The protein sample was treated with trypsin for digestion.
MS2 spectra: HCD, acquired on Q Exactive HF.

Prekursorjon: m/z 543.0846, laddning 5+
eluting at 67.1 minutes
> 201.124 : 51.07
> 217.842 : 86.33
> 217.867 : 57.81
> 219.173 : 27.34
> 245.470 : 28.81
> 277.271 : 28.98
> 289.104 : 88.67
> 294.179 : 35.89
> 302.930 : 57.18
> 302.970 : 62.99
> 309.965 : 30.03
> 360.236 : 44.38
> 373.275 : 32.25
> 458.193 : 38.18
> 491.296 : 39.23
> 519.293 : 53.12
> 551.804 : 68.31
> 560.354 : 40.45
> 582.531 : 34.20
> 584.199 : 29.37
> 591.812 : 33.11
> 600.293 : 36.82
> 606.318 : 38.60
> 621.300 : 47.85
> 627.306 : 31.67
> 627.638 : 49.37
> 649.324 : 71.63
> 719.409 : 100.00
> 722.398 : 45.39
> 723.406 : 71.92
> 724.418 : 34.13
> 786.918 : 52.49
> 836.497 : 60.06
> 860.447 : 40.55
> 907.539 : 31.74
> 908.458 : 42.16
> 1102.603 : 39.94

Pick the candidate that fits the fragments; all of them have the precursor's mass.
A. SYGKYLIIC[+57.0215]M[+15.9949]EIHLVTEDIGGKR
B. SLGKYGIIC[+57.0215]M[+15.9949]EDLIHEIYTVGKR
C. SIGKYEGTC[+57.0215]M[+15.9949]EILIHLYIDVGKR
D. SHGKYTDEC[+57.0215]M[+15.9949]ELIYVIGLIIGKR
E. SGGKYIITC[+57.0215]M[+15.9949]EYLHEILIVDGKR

Option B, SLGKYGIIC[+57.0215]M[+15.9949]EDLIHEIYTVGKR. In terms of matched b and y ions, the counts are 1 for A, 13 for B, 3 for C, 1 for D and 3 for E.

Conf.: 0.99
Marked peaks: 360.236 = y3 +GKR, 560.354 = y5 +TV, 723.406 = y6 +Y, 836.497 = y7 +I, 1102.603 = y9 +HE, 551.804 = y9^2+, 722.398 = y12^2+ +DLI, 786.918 = y13^2+ +E, 860.447 = y14^2+ +M[+15.9949], 627.306 = y15^3+ +C[+57.0215], 201.124 = b2 +SL, 606.318 = b6, 719.409 = b7 +I, 627.638 = y15^3+ iso1